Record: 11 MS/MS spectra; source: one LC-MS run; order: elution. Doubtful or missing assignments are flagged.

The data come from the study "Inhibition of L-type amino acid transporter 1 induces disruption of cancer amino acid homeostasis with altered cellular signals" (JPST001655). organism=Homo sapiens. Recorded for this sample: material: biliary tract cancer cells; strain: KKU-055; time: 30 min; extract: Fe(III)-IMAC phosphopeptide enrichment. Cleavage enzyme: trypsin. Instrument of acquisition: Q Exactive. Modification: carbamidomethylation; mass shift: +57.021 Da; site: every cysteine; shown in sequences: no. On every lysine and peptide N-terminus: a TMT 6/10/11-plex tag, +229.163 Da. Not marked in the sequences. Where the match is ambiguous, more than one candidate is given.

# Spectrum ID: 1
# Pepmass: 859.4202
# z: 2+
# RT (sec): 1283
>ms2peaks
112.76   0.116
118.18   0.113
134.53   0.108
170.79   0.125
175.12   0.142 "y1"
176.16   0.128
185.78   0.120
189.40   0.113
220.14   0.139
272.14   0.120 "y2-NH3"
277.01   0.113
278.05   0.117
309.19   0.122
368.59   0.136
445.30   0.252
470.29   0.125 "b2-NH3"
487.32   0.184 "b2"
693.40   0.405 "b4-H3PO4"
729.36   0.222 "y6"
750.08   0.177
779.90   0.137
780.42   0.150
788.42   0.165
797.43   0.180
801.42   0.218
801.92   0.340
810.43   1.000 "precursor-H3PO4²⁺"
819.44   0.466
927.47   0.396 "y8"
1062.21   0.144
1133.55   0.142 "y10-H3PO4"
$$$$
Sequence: TRHS(ph)PTPQQSNR (confidence 90%)
Mods: phosphorylation on S4
Chemical formula: C64[13C]4H114N24[15N]O25P
Precursor mass error: -0.1 ppm
Intensity explained: 43%
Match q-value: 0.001
Protein: Serine/arginine repetitive matrix protein 1 (SRRM1, Q8IYB3)
Position in protein: 411-422
Taxon: Homo sapiens

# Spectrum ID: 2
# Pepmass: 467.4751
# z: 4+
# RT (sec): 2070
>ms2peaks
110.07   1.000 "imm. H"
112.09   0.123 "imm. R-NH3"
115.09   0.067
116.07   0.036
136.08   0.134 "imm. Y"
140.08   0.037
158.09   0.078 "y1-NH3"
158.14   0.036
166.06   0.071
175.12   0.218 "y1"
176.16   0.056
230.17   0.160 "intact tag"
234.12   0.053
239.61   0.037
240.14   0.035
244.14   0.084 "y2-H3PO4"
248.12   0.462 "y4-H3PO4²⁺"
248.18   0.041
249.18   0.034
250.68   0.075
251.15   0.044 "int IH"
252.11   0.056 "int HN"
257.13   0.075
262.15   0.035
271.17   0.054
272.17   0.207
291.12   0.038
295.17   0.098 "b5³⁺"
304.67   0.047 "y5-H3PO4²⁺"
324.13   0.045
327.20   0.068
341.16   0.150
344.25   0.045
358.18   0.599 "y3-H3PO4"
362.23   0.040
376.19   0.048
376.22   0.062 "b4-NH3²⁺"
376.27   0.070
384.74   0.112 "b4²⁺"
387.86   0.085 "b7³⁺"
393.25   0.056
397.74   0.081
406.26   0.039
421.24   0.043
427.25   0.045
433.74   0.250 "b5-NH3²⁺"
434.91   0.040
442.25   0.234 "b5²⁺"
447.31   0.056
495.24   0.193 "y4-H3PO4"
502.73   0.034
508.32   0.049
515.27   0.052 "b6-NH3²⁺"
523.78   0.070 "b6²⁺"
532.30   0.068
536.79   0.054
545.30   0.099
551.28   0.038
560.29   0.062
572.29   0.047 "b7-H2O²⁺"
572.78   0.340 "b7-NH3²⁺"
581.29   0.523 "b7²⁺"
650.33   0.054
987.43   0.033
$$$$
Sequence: RRPEDYDIHNS(ph)R (confidence 99%)
Mods: phosphorylation on S11
Chemical formula: C72[13C]4H121N25[15N]O27P
Precursor mass error: -1.3 ppm
Intensity explained: 69%
Protein: YTH domain-containing protein 1 (YTHDC1, Q96MU7)
Position in protein: 535-546
Taxon: Homo sapiens

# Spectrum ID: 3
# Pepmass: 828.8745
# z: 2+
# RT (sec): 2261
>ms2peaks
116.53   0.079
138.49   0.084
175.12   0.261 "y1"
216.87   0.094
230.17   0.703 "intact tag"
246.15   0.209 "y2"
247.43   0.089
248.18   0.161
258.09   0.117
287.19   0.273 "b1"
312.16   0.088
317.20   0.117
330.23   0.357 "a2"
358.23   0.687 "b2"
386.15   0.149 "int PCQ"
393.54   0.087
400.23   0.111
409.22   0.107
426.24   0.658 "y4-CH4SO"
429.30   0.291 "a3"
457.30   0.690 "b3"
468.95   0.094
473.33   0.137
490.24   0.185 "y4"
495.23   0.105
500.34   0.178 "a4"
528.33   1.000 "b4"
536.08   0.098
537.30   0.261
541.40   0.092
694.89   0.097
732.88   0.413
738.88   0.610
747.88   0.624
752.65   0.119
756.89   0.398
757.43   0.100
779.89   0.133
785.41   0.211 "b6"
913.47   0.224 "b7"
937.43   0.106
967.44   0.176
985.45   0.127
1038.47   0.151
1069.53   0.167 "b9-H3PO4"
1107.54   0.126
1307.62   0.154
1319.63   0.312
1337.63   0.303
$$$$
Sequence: GAVAPCQSS(ph)PM(ox)AR (confidence 90%) / GAVAPCQS(ph)SPM(ox)AR (confidence 10%)
The site of the modification is ambiguous.
Mods: phosphorylation on S9 and oxidation on M11
Chemical formula: C61[13C]4H111N19[15N]O24PS2
Precursor mass error: -1.2 ppm
Intensity explained: 52%
Protein: Myb/SANT-like DNA-binding domain-containing protein 7 (MSANTD7, A0A1W2PQ72)
Position in protein: 205-217
Taxon: Homo sapiens

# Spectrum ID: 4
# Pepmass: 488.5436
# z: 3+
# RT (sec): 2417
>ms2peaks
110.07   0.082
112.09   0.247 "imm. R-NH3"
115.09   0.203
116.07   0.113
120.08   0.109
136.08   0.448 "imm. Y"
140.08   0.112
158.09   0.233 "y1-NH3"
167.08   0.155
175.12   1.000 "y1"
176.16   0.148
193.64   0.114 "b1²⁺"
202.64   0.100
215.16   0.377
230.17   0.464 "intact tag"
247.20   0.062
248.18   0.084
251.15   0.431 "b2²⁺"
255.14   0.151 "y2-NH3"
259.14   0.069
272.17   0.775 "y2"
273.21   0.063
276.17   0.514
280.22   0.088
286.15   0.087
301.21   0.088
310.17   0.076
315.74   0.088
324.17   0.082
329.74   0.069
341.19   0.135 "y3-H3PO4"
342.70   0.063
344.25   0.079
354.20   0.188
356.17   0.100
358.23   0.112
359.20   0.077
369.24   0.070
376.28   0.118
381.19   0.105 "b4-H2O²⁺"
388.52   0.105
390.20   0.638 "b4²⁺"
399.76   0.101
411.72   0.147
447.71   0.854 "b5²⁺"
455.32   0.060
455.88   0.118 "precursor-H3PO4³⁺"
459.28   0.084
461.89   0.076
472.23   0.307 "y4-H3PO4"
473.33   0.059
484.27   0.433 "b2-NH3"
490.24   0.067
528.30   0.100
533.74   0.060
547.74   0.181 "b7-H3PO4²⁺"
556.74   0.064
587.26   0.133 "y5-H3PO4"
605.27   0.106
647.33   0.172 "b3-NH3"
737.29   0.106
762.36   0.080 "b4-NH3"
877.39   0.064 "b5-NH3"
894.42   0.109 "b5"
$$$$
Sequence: RDYDDMS(ph)PR (confidence 99%)
Mods: phosphorylation on S7
Chemical formula: C54[13C]4H92N16[15N]O23PS
Precursor mass error: -1.7 ppm
Intensity explained: 60%
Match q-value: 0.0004
Protein: Heterogeneous nuclear ribonucleoprotein K (HNRNPK, P61978)
Position in protein: 278-286
Taxon: Homo sapiens

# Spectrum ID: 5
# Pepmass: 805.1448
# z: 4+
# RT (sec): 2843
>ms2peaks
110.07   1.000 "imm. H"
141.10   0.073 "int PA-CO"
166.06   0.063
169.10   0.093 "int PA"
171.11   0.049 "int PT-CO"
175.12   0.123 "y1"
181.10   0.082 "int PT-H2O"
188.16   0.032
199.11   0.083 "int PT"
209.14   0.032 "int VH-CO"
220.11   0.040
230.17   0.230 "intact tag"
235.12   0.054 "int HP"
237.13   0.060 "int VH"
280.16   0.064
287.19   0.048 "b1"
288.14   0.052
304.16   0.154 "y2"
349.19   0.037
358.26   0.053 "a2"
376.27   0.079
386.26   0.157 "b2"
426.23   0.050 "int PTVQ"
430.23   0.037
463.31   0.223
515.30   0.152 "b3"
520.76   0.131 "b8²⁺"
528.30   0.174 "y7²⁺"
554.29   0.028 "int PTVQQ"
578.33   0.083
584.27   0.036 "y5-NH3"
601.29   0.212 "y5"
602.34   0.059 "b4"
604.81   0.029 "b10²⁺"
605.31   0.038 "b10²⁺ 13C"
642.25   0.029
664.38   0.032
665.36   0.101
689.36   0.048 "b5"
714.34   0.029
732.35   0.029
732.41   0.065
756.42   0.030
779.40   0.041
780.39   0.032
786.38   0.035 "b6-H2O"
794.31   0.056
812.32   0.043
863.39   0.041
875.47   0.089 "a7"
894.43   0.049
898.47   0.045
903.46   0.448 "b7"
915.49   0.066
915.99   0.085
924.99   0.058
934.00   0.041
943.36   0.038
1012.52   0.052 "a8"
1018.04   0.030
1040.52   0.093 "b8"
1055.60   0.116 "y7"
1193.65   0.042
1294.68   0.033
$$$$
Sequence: GVESSDVHPAPTVQQM(ox)SS(ph)PKPAEER (confidence 80%) / GVESSDVHPAPTVQQM(ox)S(ph)SPKPAEER (confidence 10%) / GVESSDVHPAPT(ph)VQQM(ox)SSPKPAEER (confidence 5%)
The site of the modification is ambiguous.
Protein: RNA-binding protein 20 (RBM20, Q5T481)
Position in protein: 1031-1055
Taxon: Homo sapiens

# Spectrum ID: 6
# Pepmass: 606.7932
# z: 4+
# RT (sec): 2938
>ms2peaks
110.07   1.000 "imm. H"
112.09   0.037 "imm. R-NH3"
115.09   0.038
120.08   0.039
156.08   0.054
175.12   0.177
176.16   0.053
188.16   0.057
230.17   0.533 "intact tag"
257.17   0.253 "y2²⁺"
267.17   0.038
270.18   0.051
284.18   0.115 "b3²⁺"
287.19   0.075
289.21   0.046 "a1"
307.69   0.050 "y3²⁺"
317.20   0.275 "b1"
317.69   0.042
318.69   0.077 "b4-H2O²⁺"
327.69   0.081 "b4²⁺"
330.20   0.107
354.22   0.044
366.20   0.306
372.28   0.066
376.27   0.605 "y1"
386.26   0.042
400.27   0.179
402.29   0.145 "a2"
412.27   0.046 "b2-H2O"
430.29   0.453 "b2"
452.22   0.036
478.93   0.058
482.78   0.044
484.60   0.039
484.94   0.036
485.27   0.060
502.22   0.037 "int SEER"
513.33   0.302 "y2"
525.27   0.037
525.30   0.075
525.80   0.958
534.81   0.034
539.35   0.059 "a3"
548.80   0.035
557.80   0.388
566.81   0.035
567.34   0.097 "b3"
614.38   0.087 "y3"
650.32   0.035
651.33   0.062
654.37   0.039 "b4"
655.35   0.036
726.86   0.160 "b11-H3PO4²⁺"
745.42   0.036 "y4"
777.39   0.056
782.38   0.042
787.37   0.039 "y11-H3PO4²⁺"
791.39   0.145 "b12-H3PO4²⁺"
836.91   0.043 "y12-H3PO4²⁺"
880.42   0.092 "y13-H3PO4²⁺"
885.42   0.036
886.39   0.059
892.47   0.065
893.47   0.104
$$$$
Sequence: SLHSVSEERT(ph)DEMTHK (confidence 65%) / SLHSVS(ph)EERTDEMTHK (confidence 35%)
The site of the modification is ambiguous.
Protein: Protein ELYS (AHCTF1, Q8WYP5)
Position in protein: 2060-2075
Taxon: Homo sapiens

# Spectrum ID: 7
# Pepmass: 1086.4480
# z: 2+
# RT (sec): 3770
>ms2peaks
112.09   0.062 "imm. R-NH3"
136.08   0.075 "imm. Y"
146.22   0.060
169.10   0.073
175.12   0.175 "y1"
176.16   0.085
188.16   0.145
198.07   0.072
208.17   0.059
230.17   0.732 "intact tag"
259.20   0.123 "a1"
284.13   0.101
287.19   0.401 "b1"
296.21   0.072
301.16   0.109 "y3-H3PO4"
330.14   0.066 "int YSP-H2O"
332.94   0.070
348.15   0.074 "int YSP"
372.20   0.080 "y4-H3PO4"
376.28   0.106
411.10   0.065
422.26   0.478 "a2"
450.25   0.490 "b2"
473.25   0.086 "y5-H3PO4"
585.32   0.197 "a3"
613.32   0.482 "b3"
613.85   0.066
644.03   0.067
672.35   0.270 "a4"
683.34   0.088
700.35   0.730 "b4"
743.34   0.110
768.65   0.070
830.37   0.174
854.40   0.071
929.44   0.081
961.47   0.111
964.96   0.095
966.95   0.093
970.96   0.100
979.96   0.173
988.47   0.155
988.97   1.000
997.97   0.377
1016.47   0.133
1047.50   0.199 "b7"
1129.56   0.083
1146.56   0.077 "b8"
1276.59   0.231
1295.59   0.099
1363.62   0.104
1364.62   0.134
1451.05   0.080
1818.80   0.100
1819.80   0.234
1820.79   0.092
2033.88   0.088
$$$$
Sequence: GYYSPYSVS(ph)GSGSTAGS(ph)R (confidence 35%) / GYYSPYSVSGS(ph)GSTAGS(ph)R (confidence 30%) / GYYSPYSVSGSGS(ph)TAGS(ph)R (confidence 30%)
The site of the modification is ambiguous.
Protein: Plectin (PLEC, Q15149)
Position in protein: 4610-4627
Taxon: Homo sapiens

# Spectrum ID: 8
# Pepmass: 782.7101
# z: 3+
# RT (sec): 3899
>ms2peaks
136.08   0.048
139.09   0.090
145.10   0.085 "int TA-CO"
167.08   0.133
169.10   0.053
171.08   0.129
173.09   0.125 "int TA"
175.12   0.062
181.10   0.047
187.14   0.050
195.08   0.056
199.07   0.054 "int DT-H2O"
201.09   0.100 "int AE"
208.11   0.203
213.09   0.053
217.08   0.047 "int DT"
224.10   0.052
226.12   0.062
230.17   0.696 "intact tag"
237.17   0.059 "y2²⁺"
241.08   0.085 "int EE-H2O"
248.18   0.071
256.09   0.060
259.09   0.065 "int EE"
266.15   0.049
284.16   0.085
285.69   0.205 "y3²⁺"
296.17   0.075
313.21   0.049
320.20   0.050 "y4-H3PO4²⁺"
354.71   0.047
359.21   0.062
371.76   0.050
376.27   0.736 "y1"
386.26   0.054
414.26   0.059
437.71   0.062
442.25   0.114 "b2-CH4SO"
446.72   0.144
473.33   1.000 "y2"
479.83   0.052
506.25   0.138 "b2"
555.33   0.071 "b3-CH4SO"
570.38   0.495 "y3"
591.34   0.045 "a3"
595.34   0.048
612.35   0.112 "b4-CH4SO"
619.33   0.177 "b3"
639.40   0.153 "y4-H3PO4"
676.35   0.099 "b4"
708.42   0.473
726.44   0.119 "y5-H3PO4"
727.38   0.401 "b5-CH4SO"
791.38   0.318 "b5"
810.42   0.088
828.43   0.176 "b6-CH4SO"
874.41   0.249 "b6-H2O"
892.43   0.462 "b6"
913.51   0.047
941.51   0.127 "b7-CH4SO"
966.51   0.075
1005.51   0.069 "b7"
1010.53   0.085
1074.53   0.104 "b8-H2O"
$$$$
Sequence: M(ox)EIGDTLSTAEESS(ph)PPK (confidence 98%)
Mods: oxidation on M1 and phosphorylation on S14
Chemical formula: C90[13C]8H163N20[15N]2O39PS
Precursor mass error: -1.3 ppm
Intensity explained: 71%
Protein: Histone-lysine N-methyltransferase SETD2 (SETD2, Q9BYW2)
Position in protein: 118-134
Taxon: Homo sapiens

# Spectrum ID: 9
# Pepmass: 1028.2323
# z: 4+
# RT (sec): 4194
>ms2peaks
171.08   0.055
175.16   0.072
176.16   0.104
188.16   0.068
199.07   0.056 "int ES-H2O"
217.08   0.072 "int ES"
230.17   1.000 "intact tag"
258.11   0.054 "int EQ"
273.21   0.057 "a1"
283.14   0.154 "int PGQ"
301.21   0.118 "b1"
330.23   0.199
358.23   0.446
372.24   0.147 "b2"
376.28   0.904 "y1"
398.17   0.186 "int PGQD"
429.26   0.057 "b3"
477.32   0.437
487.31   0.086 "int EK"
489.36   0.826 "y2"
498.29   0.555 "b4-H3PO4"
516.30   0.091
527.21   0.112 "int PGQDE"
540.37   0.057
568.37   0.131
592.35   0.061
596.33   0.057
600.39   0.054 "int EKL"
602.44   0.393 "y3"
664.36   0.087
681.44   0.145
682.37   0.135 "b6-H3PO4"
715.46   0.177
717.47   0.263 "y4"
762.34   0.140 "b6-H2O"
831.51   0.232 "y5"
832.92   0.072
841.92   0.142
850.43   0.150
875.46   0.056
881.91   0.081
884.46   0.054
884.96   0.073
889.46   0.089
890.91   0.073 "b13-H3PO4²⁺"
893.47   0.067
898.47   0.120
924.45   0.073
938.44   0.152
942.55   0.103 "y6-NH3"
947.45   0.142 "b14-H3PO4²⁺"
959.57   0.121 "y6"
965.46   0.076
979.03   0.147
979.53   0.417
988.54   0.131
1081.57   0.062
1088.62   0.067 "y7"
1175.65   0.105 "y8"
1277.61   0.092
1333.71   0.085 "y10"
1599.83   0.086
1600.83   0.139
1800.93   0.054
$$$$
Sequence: AAGS(ph)PSSS(ph)DQDEKLPGQDESTAGTSEQNDILK (confidence 40%) / AAGS(ph)PSS(ph)SDQDEKLPGQDESTAGTSEQNDILK (confidence 25%) / AAGSPS(ph)SS(ph)DQDEKLPGQDESTAGTSEQNDILK (confidence 15%) / AAGSPS(ph)S(ph)SDQDEKLPGQDESTAGTSEQNDILK (confidence 10%)
The site of the modification is ambiguous.
Protein: Protein PRRC2C (PRRC2C, Q9Y520)
Position in protein: 184-215
Taxon: Homo sapiens

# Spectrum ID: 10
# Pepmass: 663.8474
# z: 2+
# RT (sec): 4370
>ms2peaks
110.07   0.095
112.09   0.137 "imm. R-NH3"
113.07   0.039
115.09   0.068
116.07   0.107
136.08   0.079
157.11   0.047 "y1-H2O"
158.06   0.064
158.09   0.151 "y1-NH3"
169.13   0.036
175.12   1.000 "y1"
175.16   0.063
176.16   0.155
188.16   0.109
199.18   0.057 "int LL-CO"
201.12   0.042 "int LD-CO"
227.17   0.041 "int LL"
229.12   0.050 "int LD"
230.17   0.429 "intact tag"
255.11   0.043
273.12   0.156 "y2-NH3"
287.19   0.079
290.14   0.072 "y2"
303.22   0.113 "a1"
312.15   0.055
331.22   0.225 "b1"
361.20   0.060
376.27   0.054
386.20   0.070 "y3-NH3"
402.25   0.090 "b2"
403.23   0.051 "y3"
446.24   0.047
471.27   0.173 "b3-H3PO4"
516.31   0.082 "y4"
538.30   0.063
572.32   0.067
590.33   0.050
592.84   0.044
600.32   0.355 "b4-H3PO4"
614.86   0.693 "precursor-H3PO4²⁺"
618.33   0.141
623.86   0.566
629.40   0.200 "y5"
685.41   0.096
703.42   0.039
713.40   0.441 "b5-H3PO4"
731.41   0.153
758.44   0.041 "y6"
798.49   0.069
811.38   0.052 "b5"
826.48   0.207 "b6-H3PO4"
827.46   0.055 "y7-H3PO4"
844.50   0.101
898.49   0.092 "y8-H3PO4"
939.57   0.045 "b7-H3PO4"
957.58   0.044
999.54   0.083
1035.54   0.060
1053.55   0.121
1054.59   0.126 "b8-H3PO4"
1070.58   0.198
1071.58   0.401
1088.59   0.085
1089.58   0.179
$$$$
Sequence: TAS(ph)ELLLDR (confidence 99%)
Mods: phosphorylation on S3
Chemical formula: C51[13C]4H97N13[15N]O21P
Precursor mass error: +0.6 ppm
Intensity explained: 59%
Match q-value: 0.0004
Protein: Piezo-type mechanosensitive ion channel component 1 (PIEZO1, Q92508)
Position in protein: 1644-1652
Taxon: Homo sapiens

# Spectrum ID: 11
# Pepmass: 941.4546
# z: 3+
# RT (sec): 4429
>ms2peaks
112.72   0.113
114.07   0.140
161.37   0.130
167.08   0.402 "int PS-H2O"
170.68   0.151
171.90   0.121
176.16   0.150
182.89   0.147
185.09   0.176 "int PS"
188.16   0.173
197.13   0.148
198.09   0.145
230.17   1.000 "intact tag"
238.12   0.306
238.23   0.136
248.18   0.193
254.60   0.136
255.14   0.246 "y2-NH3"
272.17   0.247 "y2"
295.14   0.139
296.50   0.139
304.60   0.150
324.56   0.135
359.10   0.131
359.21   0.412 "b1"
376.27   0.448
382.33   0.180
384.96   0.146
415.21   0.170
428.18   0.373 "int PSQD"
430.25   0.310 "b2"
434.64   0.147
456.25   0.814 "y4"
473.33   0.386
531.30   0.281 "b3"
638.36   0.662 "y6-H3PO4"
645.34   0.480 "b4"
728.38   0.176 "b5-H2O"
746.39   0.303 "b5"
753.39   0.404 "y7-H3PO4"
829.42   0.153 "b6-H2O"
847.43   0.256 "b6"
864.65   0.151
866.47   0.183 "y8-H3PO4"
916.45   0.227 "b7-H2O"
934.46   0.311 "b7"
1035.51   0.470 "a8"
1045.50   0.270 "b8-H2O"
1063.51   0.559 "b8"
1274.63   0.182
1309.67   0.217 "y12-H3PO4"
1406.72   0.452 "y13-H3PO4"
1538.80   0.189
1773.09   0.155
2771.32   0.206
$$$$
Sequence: EATNTTSEPSAPSQDLLDLS(ph)PSPR (confidence 90%)
Mods: phosphorylation on S20
Chemical formula: C112[13C]4H190N30[15N]O48P
Precursor mass error: +7.0 ppm
Intensity explained: 64%
Protein: TOM1-like protein 1 (TOM1L1, O75674)
Position in protein: 302-325
Taxon: Homo sapiens